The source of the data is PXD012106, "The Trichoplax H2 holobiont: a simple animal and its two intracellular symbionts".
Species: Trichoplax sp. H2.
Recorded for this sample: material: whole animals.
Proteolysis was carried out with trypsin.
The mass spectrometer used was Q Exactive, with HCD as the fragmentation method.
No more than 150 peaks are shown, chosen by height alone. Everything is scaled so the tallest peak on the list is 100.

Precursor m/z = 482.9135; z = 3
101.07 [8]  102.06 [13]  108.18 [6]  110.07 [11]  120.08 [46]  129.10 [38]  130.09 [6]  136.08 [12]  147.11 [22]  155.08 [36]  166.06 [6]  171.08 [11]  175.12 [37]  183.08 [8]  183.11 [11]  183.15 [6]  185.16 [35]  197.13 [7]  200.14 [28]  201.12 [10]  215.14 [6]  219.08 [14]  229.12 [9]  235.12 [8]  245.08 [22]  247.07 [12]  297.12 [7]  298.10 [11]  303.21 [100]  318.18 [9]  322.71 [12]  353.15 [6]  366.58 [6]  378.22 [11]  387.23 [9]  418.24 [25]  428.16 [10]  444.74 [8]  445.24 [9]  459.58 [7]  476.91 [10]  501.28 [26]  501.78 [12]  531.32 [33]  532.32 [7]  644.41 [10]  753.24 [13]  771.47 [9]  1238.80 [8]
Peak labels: a1 at 101.07; immonium E at 102.06; y1 at 175.12; b2-NH3 at 183.08; internal LD-CO at 201.12; internal DM-CO at 219.08; internal LD at 229.12; internal DE at 245.08; internal DM at 247.07; b3-H2O at 297.12; b3-NH3 at 298.10; y2 at 303.21; y5++ at 322.71; y6-H2O++ at 378.22; y6++ at 387.23; y3 at 418.24; b4-H2O at 428.16; y7++ at 444.74; y7++ isotope at 445.24; precursor-H2O+++ at 476.91; y8++ at 501.28; y4 at 531.32; y5 at 644.41
Top candidate: QADMLDELLDKR (prob. 0.99)
Calculated monoisotopic mass: 1445.7184 Da | Error: +0.2 ppm | Matched intensity: 53% | Bonds covered: 8 of 11 | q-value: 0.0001 | Protein: Adenylate kinase (TRIADDRAFT_50996, B3SA53) | Position in protein: 111-122 | Precursor neutral mass: 1445.719 Da | Residues the ladder does not order: Q1-M4